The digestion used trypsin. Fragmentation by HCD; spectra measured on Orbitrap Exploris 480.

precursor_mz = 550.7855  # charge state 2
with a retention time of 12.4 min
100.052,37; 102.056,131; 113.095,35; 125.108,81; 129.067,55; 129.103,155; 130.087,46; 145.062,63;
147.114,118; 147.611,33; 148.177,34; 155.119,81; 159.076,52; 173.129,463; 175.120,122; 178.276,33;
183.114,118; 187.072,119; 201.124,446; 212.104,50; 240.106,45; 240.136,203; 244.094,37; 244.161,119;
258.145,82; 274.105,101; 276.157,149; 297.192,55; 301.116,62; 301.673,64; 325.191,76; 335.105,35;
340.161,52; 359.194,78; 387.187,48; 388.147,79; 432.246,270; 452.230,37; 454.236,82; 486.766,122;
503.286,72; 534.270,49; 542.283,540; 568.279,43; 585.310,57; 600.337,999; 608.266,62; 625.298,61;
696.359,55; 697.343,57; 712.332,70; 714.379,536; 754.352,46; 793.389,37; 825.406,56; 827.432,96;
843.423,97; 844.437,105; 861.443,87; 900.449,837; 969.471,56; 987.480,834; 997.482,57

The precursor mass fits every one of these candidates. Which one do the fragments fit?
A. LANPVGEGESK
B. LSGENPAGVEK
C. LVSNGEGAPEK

B, that is, LSGENPAGVEK.

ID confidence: almost certain, 99%
Ions assigned:
102.06 immonium E
129.07 int AG
129.10 y1-H2O
130.09 y1-NH3
145.06 int SG
147.11 y1
159.08 int GE-CO
173.13 a2
183.11 b2-H2O
187.07 int GE
201.12 b2
212.10 int NP
240.14 b3-H2O
244.09 int EN
258.15 b3
274.11 int SGE
276.16 y2
301.12 int GEN
340.16 int NPAG
359.19 a4
387.19 b4
388.15 int SGEN
432.25 y4
503.29 y5
600.34 y6
696.36 y7-H2O
697.34 y7-NH3
714.38 y7
825.41 b9
843.42 y8
900.45 y9
969.47 y10-H2O
987.48 y10